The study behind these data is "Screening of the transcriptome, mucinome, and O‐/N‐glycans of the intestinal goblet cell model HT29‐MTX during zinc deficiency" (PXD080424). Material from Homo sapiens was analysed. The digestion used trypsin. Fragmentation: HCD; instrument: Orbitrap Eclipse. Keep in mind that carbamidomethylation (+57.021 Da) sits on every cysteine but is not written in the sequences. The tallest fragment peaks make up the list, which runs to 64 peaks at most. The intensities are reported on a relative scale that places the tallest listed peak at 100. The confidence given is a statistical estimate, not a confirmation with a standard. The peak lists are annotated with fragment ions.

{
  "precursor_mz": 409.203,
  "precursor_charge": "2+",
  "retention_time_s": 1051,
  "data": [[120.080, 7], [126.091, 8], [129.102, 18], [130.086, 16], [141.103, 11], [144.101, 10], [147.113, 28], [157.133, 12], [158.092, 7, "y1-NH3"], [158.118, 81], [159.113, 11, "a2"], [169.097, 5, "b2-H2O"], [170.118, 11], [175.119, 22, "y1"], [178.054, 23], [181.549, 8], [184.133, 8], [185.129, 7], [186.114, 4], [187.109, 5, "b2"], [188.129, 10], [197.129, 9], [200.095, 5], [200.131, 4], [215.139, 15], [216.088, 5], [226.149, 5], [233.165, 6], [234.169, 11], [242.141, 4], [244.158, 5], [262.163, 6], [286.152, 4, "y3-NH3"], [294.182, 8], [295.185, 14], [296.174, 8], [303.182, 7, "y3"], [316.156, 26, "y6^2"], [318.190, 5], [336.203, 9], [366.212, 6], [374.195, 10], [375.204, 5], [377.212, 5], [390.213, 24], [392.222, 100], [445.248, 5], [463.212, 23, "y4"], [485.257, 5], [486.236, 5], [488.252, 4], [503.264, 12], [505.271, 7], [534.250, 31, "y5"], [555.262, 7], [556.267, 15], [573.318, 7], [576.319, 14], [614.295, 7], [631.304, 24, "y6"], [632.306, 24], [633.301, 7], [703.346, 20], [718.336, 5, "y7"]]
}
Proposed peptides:
- VSPACAGR - very strong
Modified residues: only the fixed ones | Formula: C32H56N12O11S | Cleavages seen: 6 of 7 | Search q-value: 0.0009 | Organism: Homo sapiens | Observed mass: 816.391 Da | Order not fixed by the main ion series: A6-G7